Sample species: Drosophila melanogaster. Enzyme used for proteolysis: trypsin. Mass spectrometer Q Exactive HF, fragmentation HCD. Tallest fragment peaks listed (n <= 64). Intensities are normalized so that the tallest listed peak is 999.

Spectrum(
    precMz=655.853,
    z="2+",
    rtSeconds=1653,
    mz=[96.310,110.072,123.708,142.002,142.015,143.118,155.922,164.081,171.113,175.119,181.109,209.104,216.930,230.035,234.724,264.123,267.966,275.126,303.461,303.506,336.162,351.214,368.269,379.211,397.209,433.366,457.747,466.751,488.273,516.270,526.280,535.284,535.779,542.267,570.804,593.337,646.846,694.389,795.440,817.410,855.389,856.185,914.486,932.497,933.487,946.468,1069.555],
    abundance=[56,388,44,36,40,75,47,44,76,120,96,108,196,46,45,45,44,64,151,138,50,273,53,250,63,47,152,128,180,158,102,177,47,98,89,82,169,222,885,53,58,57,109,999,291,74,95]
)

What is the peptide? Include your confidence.
AVAHHTTASFIR
P(correct): 99%

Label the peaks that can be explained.
y1 +R = 175.119 | y5 = 593.337 | y6 +T = 694.389 | y7 +T = 795.440 | y8 +H = 932.497 | y8^2+ = 466.751 | y9 +H = 1069.555 | y9^2+ = 535.284 | y10^2+ +A = 570.804 | b2 +AV = 171.113 | b4 +AH = 379.211 | b5 +H = 516.270 | y8-H2O = 914.486 | y8-H2O^2+ = 457.747 | y9-H2O^2+ = 526.280 | a2 = 143.118 | a4 = 351.214 | a5 = 488.273 | precursor-H2O^2+ = 646.846 | internal AH-CO = 181.109 | internal AH = 209.104 | internal HH = 275.126 | H immonium = 110.072

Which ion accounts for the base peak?
The ion observed at m/z 932.497 is y8. It represents the last 8 residues (HTTASFIR), charge 1+.